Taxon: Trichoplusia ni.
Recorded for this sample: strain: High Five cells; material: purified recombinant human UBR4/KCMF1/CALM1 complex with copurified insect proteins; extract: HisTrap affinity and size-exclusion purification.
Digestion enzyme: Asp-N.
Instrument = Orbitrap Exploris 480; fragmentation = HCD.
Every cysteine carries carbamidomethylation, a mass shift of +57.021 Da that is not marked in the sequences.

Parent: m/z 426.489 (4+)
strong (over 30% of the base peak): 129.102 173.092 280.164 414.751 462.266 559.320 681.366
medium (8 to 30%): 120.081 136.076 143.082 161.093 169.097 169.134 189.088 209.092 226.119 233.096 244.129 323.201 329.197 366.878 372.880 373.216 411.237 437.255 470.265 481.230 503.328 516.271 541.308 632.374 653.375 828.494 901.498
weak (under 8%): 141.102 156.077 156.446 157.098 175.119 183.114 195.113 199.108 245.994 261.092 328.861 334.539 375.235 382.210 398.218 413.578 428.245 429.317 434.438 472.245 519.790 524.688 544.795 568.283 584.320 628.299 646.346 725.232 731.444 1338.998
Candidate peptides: {"DKLDTDKKSLPSRLS": "fairly high, 90%"}
Mods: none; Molecular formula: C72H127N21O26; Bond coverage: 6 of 14; Protein: GATOR complex protein NPRL3 (LOC113496034, A0A7E5VRX3); Location: 616-630; Taxon: Trichoplusia ni; Observed mass: 1701.927 Da; Order not shown by the fragments: D1-K2, L3-D4, T5-S9, R13-S15
What each peak is: 559.320 is y5, 462.266 is y4, 280.164 is y5^2, 226.119 is b2-18, 541.308 is y5-18, 244.129 is b2, 516.271 is b9^2, 411.237 is y11^3, 472.245 is b4, 375.235 is y3, 382.210 is b10^3